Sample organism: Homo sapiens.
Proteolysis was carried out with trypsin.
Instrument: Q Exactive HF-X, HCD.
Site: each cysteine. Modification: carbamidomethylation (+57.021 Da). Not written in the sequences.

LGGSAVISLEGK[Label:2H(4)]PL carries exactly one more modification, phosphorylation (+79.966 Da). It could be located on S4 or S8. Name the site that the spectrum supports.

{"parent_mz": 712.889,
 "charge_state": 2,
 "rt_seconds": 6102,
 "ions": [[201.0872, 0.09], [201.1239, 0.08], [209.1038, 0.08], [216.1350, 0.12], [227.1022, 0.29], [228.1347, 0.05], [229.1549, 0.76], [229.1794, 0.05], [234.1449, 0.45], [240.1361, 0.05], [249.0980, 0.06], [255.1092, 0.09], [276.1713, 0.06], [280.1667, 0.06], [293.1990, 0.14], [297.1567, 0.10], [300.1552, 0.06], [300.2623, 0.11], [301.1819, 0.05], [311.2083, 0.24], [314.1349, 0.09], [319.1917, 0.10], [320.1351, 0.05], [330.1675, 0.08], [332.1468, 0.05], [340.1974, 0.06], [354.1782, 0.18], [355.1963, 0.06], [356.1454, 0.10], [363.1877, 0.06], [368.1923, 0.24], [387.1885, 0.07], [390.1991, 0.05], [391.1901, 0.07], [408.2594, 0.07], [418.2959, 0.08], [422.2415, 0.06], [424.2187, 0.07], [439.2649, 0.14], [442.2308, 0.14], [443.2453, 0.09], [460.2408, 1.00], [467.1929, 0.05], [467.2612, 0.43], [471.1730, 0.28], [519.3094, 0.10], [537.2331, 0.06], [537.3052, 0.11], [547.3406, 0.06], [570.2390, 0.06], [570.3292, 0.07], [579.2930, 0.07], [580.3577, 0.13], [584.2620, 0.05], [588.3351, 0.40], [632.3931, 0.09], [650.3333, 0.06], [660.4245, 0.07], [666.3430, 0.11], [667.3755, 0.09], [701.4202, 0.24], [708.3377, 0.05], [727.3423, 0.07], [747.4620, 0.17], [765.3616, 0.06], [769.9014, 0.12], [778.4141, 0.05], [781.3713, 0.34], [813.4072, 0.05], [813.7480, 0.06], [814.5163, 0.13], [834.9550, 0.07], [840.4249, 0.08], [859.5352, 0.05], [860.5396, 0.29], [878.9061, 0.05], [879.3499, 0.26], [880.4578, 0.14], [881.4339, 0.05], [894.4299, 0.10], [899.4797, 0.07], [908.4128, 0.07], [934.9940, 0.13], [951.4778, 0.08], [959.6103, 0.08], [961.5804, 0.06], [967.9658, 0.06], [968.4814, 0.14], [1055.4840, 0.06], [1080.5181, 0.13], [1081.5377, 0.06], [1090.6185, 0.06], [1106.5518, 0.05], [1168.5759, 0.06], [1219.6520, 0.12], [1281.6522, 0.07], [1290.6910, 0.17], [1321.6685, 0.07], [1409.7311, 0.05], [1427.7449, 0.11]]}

Putting the modification on S4 matches y(7) at 747.4620, y(8) at 860.5396 and y(9) at 959.6103; putting it on S8 does not. Modification site S4, peptide LGGS[Phospho]AVISLEGK[Label:2H(4)]PL.

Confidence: confident, 99%
Peak identities:
b(3) 228.13
y(2) 229.15
b(4)-H3PO4 297.16
LEG internal 300.16
EGK[Label:2H(4)]-H2O internal 301.18
EGK[Label:2H(4)] internal 319.19
SLE internal 330.17
b(5)-H3PO4 368.19
SLEG internal 387.19
y(4) 418.30
b(6)-H3PO4 467.26
y(5) 547.34
y(6) 660.42
b(8)-H3PO4 667.38
y(7) 747.46
b(8) 765.36
y(8) 860.54
y(9) 959.61